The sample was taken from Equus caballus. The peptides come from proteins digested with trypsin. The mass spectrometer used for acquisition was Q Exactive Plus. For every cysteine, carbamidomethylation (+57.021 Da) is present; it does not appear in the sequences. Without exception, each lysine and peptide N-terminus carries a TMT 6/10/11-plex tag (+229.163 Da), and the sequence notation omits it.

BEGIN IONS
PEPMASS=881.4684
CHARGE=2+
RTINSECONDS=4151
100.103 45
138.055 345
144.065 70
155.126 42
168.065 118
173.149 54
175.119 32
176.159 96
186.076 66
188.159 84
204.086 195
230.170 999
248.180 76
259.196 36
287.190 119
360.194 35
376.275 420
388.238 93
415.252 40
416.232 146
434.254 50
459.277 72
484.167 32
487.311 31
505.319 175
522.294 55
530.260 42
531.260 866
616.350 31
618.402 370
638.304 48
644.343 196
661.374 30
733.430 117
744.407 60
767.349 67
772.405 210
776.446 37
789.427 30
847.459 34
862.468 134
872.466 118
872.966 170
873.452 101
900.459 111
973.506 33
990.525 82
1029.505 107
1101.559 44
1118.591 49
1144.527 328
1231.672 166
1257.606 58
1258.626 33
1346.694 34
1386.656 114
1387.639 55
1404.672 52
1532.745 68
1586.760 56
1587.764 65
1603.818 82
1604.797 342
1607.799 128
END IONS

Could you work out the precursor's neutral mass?
1760.922 Da, found by subtracting 1.00728 from the m/z and multiplying the difference by 2.

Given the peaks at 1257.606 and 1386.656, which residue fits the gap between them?
It works out to 129.050, which fits glutamate (E) (residue mass 129.043).

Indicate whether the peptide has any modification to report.
No.

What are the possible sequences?
1. GEDIQQEDIEK - secure

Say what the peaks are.
230.17 whole tag; 259.20 a1+; 287.19 b1+; 376.28 y1+; 388.24 a2+; 416.23 b2+; 487.31 y2-H2O+; 505.32 y2+; 531.26 b3+; 616.35 a4+; 618.40 y3+; 644.34 b4+; 733.43 y4+; 744.41 a5+; 772.41 b5+; 862.47 y5+; 872.47 prec-H2O++; 872.97 prec-H2O++ isotope; 900.46 b6+; 973.51 y6-NH3+; 990.53 y6+; 1029.51 b7+; 1101.56 y7-NH3+; 1118.59 y7+; 1144.53 b8+; 1231.67 y8+; 1257.61 b9+; 1346.69 y9+; 1386.66 b10+

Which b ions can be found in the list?
b1, b2, b3, b4, b5, b6, b7, b8, b9 and b10.

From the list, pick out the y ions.
y1, y2, y3, y4, y5, y6, y7, y8 and y9.

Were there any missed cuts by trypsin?
None were missed.

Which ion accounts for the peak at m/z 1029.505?
The ion at m/z 1029.505 is b7+, corresponding to the first 7 residues (GEDIQQE), charge 1+.